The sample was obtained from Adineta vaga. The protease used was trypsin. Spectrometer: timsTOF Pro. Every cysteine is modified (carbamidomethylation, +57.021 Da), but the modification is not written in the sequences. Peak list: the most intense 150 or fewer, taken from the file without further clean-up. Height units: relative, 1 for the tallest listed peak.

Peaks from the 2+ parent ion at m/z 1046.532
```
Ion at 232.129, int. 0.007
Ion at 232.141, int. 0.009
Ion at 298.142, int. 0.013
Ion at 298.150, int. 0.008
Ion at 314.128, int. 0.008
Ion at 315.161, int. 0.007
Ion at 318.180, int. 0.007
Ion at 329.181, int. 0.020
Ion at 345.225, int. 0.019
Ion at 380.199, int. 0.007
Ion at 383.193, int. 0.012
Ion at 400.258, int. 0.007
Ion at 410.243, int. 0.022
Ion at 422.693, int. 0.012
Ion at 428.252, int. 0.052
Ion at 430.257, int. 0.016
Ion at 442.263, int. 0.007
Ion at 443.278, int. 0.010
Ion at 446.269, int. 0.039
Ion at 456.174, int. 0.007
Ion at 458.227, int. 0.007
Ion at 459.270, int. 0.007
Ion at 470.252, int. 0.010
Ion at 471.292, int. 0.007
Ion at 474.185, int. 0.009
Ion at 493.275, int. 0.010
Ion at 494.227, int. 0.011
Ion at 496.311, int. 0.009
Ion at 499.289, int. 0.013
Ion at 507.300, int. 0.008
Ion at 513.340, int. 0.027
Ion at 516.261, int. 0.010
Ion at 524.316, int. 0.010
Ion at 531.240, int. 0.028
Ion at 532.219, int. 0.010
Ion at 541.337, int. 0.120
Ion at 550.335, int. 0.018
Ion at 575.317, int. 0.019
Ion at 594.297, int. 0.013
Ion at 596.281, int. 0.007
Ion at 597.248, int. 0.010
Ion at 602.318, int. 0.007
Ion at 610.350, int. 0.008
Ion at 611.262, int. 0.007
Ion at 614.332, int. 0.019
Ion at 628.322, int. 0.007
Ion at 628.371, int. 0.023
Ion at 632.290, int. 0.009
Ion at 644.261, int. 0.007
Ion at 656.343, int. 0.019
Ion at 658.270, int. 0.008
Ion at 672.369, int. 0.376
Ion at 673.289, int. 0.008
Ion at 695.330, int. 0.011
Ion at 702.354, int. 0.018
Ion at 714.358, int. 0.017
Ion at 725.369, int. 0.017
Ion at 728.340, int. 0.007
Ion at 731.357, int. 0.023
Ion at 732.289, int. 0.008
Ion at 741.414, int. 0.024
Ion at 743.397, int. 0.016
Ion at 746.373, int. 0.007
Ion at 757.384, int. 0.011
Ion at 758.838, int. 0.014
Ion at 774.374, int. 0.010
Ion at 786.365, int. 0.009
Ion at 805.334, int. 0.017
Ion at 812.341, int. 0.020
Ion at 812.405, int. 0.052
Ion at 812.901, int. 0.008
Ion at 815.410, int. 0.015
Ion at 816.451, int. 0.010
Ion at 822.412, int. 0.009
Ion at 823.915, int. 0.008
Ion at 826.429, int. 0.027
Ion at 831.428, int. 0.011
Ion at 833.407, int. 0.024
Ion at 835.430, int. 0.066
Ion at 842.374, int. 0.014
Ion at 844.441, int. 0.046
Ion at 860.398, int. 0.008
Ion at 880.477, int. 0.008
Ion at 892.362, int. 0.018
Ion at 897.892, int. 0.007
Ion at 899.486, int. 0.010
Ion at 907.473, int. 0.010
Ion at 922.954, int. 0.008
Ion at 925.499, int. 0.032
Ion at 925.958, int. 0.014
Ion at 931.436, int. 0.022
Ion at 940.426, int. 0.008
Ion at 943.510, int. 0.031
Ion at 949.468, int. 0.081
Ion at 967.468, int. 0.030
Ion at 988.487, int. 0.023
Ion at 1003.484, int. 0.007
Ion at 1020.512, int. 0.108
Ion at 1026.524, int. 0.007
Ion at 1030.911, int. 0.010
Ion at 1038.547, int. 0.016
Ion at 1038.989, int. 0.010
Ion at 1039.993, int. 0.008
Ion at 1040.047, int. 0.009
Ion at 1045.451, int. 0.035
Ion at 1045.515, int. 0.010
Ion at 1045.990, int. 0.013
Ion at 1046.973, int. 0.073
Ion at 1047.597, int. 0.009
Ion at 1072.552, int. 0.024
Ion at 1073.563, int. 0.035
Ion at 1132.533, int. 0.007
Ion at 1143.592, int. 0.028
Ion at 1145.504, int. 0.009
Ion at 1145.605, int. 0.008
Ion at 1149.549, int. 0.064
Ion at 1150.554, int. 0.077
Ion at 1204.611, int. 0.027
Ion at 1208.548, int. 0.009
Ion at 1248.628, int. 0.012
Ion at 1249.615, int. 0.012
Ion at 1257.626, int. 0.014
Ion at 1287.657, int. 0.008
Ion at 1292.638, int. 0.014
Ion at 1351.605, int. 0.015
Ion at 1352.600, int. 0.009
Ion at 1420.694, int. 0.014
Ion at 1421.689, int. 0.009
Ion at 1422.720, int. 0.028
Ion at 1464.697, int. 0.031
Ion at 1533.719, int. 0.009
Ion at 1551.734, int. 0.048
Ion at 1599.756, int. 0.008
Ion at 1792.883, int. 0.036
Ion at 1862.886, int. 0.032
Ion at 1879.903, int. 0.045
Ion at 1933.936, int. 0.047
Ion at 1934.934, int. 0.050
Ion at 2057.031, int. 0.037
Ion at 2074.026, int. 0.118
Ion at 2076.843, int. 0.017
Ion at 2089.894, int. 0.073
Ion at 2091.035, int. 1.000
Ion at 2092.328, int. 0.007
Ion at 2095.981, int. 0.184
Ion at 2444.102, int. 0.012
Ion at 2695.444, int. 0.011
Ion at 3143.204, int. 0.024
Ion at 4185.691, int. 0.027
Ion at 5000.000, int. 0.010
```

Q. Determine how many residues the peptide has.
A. It contains 19 residues.

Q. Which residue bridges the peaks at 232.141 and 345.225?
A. Gap 113.084: leucine or isoleucine (L/I), residue mass 113.084.

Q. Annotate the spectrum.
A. 232.141 is y2 | 329.181 is internal ISQ | 345.225 is y3 | 400.258 is a4 | 410.243 is b4-H2O | 428.252 is b4 | 446.269 is y4 | 513.340 is a5 | 524.316 is b5-NH3 | 541.337 is b5 | 575.317 is y5 | 610.350 is b6-H2O | 628.371 is b6 | 672.369 is y6 | 743.397 is b7 | 816.451 is a8 | 823.915 is y15-H2O^2 | 826.429 is b8-H2O | 835.430 is y7 | 844.441 is b8 | 925.499 is b9-H2O | 931.436 is y17-H2O^2 | 943.510 is b9 | 949.468 is y8 | 988.487 is y18-NH3^2 | 1003.484 is y9-NH3 | 1020.512 is y9 | 1072.552 is b10 | 1132.533 is y10-NH3 | 1143.592 is b11 | 1149.549 is y10 | 1150.554 is y10 isotope | 1248.628 is y11 | 1257.626 is b12 | 1420.694 is b13 | 1421.689 is b13 isotope | 1464.697 is y13 | 1533.719 is y14-H2O | 1551.734 is y14 | 1792.883 is y16 | 1862.886 is y17-NH3 | 1879.903 is y17

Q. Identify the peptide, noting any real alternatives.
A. VISQISDTVEANYPETLGR
Match confidence: 0.99

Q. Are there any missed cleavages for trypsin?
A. The peptide contains none.

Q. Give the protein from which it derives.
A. Niemann-Pick C1 protein (EDS130_LOCUS22328, A0A814SEZ3, Adineta ricciae), residues 466 to 484; number of other genes with the same peptide: 2.